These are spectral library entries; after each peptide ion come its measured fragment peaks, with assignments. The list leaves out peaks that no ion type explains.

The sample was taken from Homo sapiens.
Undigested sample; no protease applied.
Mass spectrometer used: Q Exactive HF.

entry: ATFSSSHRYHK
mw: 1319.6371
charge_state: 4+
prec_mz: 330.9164
peakList:
  - [120.081, 100, "immonium F"]
  - [129.103, 30, "y_1-H2O+"]
  - [1001.492, 21, "y_8+"]
  - [145.097, 17, "a_2+"]
  - [110.072, 15, "immonium H"]
  - [130.087, 14, "y_1-NH3+"]
  - [147.113, 14, "y_1+"]
  - [983.482, 13, "y_8-H2O+"]
  - [914.463, 7, "y_7+"]
  - [173.092, 7, "b_2+"]
  - [827.425, 6, "y_6+"]
  - [740.399, 5, "y_5+"]
  - [603.338, 4, "y_4+"]
  - [896.449, 4, "y_7-H2O+"]
  - [284.172, 3, "y_2+"]
  - [136.076, 3, "immonium Y"]
  - [1148.558, 3, "y_9+"]
  - [266.162, 2, "y_2-H2O+"]
  - [585.328, 2, "y_4-H2O+"]
  - [370.704, 1, "y_5++"]
  - [447.236, 1, "y_3+"]
  - [594.293, 1, "internal-HRYH"]
  - [468.233, 1, "internal-SSHR"]
  - [809.412, 1, "y_6-H2O+"]
  - [565.780, 1, "y_9-H2O++"]
Conf.: 99%

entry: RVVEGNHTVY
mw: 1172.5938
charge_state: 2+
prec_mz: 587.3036
peakList:
  - [875.450, 100, "b_8-H2O+"]
  - [655.353, 76, "b_6+"]
  - [110.072, 73, "immonium H"]
  - [893.460, 70, "b_8+"]
  - [792.414, 62, "b_7+"]
  - [136.076, 23, "immonium Y"]
  - [974.520, 21, "b_9-H2O+"]
  - [865.464, 18, "a_8+"]
  - [84.045, 14, "immonium E-H2O"]
  - [992.527, 11, "b_9+"]
  - [764.417, 11, "a_7+"]
  - [281.150, 9, "y_2+"]
  - [182.081, 8, "y_1+"]
  - [484.289, 8, "b_4+"]
  - [541.309, 4, "b_5+"]
  - [388.195, 3, "b_7-NH3++"]
Conf.: 99%